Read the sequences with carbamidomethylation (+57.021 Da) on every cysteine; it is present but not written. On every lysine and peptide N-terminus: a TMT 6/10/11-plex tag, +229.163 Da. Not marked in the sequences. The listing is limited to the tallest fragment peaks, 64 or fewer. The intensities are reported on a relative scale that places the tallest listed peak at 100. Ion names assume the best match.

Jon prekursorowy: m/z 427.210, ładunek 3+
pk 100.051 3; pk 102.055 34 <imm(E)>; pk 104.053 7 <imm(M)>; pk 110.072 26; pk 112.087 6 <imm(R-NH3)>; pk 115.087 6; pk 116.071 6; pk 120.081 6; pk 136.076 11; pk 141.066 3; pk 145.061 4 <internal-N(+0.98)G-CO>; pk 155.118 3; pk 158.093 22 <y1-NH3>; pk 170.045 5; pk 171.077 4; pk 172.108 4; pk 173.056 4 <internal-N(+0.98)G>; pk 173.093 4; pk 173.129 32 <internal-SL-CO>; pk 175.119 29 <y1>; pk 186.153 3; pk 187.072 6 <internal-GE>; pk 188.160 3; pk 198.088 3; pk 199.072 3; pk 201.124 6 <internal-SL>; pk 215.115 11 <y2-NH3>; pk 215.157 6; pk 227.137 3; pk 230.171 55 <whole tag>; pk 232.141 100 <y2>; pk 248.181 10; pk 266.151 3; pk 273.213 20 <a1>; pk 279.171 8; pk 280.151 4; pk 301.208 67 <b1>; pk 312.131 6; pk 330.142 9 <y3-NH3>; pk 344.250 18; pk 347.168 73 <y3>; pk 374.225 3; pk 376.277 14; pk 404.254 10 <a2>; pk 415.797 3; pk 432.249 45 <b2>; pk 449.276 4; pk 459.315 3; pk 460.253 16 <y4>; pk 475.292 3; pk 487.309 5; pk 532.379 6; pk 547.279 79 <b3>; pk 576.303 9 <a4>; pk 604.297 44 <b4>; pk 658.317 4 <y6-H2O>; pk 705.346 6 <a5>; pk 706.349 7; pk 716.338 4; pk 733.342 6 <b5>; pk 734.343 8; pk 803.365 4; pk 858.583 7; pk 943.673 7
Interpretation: AMN(+0.98)GESLDGR (toss-up, 45%)
Neutral mass: 1278.608 Da

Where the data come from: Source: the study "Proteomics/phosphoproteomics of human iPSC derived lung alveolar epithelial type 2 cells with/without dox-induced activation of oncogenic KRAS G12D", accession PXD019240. The sample originates from Homo sapiens. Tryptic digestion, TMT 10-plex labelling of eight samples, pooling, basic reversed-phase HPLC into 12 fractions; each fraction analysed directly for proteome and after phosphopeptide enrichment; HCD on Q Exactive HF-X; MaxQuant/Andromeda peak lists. Recorded for this sample: strain: iPSC line with NKX2-1 GFP and SFTPC tdTomato reporters; material: iPSC-derived alveolar epithelial type 2 cells; genotype: doxycycline-inducible KRAS G12D in AAVS1; extract: whole proteome; tmt mix: doxycycline vs vehicle. The peptides come from proteins digested with trypsin. MS instrument: Q Exactive HF-X. Fragments with a clear isotope pattern were recalculated as singly charged ions.